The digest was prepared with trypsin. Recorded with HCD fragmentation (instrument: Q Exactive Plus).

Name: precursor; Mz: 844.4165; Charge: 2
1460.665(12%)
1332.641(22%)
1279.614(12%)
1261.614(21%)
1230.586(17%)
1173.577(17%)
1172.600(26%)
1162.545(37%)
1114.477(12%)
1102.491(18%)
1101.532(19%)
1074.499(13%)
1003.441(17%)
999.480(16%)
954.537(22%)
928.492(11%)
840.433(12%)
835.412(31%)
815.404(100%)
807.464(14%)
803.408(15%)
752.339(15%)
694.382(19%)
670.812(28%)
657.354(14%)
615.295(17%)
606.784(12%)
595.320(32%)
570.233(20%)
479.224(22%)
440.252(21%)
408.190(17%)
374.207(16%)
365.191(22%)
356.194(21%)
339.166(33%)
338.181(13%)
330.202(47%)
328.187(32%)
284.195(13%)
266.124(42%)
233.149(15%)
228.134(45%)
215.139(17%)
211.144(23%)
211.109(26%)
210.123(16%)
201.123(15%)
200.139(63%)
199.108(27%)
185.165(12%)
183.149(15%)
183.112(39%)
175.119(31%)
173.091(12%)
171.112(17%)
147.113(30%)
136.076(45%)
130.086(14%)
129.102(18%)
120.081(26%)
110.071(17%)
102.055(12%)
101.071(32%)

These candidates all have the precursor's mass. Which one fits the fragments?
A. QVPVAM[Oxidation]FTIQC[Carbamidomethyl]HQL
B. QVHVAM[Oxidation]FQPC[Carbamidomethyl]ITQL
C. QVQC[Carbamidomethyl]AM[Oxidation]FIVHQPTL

C, namely QVQC[Carbamidomethyl]AM[Oxidation]FIVHQPTL. Matched b and y ions: 1 for A, 2 for B and 11 for C.

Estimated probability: 0.99
Ion assignments:
233.149,y2
330.202,y3
595.320,y5
694.382,y6
807.464,y7
954.537,y8
1172.600,y10
1332.641,y11
228.134,b2
356.194,b3
1230.586,b10
215.139,y2-H2O
440.252,y4-H2O
210.123,b2-H2O
211.109,b2-NH3
338.181,b3-H2O
339.166,b3-NH3
570.233,b5-NH3
606.784,b10-H2O++
670.812,b11-H2O++
101.071,a1
200.139,a2
835.412,prec-H2O++
171.112,internal PT-CO
199.108,internal PT
266.124,internal HQ
365.191,internal VHQ
110.071,immonium H
120.081,immonium F